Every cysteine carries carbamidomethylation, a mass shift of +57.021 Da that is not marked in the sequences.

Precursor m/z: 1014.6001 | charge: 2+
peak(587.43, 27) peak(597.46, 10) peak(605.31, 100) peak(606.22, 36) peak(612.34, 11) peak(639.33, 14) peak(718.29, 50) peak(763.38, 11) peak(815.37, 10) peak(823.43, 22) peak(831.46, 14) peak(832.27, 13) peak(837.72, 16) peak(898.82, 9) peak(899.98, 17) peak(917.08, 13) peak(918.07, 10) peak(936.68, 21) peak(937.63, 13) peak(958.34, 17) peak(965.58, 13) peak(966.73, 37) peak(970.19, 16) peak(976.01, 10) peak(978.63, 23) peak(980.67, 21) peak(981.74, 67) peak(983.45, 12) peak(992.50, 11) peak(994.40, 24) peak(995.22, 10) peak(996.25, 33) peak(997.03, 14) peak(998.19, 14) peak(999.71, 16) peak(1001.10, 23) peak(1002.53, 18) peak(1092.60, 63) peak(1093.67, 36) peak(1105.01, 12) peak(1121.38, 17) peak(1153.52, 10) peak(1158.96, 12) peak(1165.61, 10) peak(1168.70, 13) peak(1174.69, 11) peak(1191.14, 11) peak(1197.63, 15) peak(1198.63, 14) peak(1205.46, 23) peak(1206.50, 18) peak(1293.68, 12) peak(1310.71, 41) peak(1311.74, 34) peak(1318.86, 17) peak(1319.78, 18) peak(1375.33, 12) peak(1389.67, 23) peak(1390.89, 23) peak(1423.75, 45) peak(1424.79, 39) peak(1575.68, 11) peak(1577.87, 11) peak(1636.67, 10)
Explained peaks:
y5 605.31
y6 +L 718.29
y7 +L 831.46
y8 +F 978.63
y9 +N 1092.60
y11 +LL 1318.86
y12 +A 1389.67
y13 +W 1575.68
b5 639.33
b7 +AL 823.43
b8 +L 936.68
b10 +NF 1197.63
b11 +L 1310.71
b12 +L 1423.75
b11-NH3 1293.68
y5 iso1 606.22
b8 iso1 937.63
y9 iso1 1093.67
b10 iso1 1198.63
b11 iso1 1311.74
b12 iso1 1424.79
Candidates, best first:
1) LPELWALLNFLLPTIFK (near certain, 99%)
Molecular formula: C103H158N20O22; Share of listed intensity explained: 47%

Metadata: The sample was obtained from Mus musculus. Sample details: material: hippocampus; time: 9 months of age; extract: TiO2-enriched phosphopeptides. Proteins were subjected to digestion with trypsin. How were the spectra acquired? On LTQ Orbitrap Elite, using CID. Expect fragment mass errors of up to 0.5 m/z.